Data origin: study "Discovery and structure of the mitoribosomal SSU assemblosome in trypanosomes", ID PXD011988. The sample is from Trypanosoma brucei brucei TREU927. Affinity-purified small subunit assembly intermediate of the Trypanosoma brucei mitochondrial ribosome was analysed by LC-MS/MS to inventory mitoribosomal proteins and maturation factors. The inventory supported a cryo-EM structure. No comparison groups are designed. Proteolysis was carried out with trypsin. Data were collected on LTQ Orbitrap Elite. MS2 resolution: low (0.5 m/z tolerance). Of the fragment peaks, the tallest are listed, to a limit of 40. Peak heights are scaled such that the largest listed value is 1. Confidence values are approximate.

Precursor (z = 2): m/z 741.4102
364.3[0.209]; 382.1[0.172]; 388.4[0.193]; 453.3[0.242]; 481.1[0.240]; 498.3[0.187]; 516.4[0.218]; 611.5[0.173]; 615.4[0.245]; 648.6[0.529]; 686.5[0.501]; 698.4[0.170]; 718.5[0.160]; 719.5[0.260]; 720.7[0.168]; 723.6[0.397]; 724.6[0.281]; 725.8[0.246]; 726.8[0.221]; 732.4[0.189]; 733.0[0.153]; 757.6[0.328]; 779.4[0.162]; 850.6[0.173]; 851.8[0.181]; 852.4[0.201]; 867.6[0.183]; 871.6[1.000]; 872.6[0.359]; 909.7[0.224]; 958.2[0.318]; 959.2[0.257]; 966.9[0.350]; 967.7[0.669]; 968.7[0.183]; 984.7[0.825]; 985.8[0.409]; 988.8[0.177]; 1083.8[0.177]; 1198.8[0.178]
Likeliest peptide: WPDVINAAVQIQK
Assignment confidence: very strong, 99%
PTMs: none
Chemical formula: C68H108N18O19
Monoisotopic mass: 1480.8038 Da
Matched intensity: 60%
Cleavages seen: 10 of 12
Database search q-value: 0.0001
Protein: Uncharacterized protein (Tb09.211.2430, Q38DR3)
Protein positions: 576-588
Order not fixed by the main ion series: I11-K13
Peak labels: 388.4: y3; 498.3: b4; 516.4: y4; 611.5: b5; 615.4: y5; 648.6: y12^2; 686.5: y6; 732.4: p-H2O^2; 757.6: y7; 779.4: b7-NH3; 850.6: b8-NH3; 867.6: b8; 871.6: y8; 872.6: y8 13C; 967.7: y9-NH3; 968.7: y9-NH3 13C; 984.7: y9; 985.8: y9 13C; 1083.8: y10; 1198.8: y11